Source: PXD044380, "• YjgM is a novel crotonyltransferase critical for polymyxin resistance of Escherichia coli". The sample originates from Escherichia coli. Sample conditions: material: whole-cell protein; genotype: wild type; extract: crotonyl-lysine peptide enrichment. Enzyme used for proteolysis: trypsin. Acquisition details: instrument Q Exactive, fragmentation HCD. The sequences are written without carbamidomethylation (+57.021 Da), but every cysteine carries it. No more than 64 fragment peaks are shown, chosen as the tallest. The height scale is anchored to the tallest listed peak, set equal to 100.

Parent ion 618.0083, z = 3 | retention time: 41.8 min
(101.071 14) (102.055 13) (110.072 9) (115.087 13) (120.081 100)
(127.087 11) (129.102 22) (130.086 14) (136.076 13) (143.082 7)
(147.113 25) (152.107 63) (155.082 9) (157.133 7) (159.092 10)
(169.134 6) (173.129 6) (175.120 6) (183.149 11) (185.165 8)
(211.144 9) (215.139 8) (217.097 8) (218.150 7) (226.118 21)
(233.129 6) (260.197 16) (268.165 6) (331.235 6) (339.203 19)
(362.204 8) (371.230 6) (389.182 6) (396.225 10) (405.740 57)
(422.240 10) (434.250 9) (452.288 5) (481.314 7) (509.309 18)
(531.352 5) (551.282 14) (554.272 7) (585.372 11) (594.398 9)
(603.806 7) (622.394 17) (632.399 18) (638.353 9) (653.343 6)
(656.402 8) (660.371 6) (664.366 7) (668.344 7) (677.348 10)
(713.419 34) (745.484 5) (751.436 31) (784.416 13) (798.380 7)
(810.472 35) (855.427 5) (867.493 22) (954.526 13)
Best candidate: LPQLGIEFSGPGAK[Crotonyl]ELK [0.90]
PTMs: crotonylation on K14
Precursor mass error: -6.0 ppm
Matched intensity: 67%
Protein: Stringent starvation protein A (sspA, P0ACA5)
Protein positions: 168-184
Species: Escherichia coli
Residues the ladder does not order: L1-P2, A13-E15
Peak labels:
Imm-Q	101.071
Imm-E	102.055
Imm-F	120.081
int. GP-CO	127.087
y1-H2O	129.102
y1-NH3	130.086
y1	147.113
int. GP	155.082
a2	183.149
b2	211.144
int. PQ	226.118
y2	260.197
int. AK[Crotonyl]	268.165
b3	339.203
y3-H2O	371.230
int. FSGP	389.182
int. PQLG	396.225
y7^2	405.740
int. PGAK[Crotonyl]	422.240
y8^2	434.250
b4	452.288
a5	481.314
b5	509.309
int. PGAK[Crotonyl]E	551.282
a6	594.398
b6	622.394
int. PQLGIE	638.353
y5	656.402
int. PGAK[Crotonyl]EL	664.366
y6	713.419
b7	751.436
y7	810.472
y8	867.493
y9	954.526